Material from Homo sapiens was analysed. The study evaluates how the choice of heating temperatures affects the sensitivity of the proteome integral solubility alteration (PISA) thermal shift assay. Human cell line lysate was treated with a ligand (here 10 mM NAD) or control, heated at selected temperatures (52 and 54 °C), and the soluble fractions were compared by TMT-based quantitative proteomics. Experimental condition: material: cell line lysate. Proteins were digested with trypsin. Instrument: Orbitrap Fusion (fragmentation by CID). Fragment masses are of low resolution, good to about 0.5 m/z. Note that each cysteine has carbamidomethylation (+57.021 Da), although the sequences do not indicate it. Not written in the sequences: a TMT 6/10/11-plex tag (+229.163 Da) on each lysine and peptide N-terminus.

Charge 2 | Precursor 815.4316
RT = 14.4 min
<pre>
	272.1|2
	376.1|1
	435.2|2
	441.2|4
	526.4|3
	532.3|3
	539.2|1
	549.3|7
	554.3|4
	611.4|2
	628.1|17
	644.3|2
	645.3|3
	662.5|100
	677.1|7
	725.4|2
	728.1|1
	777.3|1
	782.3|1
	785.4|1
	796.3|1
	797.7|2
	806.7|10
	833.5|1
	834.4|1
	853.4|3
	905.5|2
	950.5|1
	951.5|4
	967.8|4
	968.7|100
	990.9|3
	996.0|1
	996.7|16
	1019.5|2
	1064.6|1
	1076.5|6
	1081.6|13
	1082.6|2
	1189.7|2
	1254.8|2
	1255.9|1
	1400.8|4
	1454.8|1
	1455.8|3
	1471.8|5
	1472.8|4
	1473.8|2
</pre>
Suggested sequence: PNLGNGADLPNYR
How sure: 99%
Modifications: only the fixed ones | Elemental formula: C68[13C]4H113N20[15N]O22 | Monoisotopic mass: 1628.8474 Da | Bonds covered: 8 of 12 | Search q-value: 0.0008 | Source protein: Nuclear migration protein nudC (NUDC, Q9Y266) | Taxon: Homo sapiens | Neutral mass: 1628.849 Da | Residues the ladder does not order: P1-N2, G6-A7, P10-Y12
Ion assignments:
441.2 → b2
526.4 → a3
532.3 → y4-NH3
549.3 → y4
554.3 → b3
611.4 → b4
645.3 → y5-NH3
662.5 → y5
725.4 → b5
806.7 → p-H2O(2+)
853.4 → b7
950.5 → b8-H2O
951.5 → b8-NH3
968.7 → b8
1064.6 → b9-NH3
1076.5 → y10
1081.6 → b9
1082.6 → b9 13C
1455.8 → b12